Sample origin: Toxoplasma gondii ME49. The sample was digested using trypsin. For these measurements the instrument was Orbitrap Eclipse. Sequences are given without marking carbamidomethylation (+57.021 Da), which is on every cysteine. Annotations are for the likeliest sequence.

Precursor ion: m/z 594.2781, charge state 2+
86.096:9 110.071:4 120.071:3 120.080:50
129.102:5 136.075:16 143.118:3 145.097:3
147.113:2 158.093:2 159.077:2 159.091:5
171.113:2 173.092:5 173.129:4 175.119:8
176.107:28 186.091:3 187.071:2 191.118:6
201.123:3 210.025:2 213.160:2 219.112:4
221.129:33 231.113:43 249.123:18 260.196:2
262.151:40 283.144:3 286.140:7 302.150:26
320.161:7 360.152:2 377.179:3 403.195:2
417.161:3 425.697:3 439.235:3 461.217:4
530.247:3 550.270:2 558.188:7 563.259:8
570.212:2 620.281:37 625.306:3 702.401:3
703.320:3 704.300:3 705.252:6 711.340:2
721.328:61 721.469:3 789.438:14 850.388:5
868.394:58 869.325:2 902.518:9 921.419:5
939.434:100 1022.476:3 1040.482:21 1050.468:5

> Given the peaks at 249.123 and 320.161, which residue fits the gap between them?
It works out to 71.038, which fits alanine (A) (residue mass 71.037).

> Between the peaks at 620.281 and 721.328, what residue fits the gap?
The residue matching the gap of 101.047 is threonine (T), residue mass 101.048.

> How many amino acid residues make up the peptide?
Number of residues: 10.

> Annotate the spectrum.
  175.119 y1 +R
  262.151 y2 +S
  377.179 y3 +D
  563.259 y4 +W
  620.281 y5 +G
  721.328 y6 +T
  868.394 y7 +F
  939.434 y8 +A
  1040.482 y9 +T
  249.123 b2 +FT
  320.161 b3 +A
  625.306 b6 +FTG
  158.093 y1-NH3
  360.152 y3-NH3
  703.320 y6-H2O
  704.300 y6-NH3
  850.388 y7-H2O
  425.697 y7-H2O 2+
  921.419 y8-H2O
  461.217 y8-H2O 2+
  1022.476 y9-H2O
  231.113 b2-H2O
  302.150 b3-H2O
  550.270 b5-H2O
  221.129 a2
  145.097 TA-CO internal
  159.077 TG internal
  173.092 TA internal
  191.118 AF-CO internal
  219.112 AF internal
  120.080 imm(F)
  159.091 imm(W)

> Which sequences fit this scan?
FTAFTGWDSR
Reliability: confident, 99%

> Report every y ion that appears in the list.
y1, y2, y3, y4, y5, y6, y7, y8 and y9.

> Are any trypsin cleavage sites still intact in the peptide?
None present.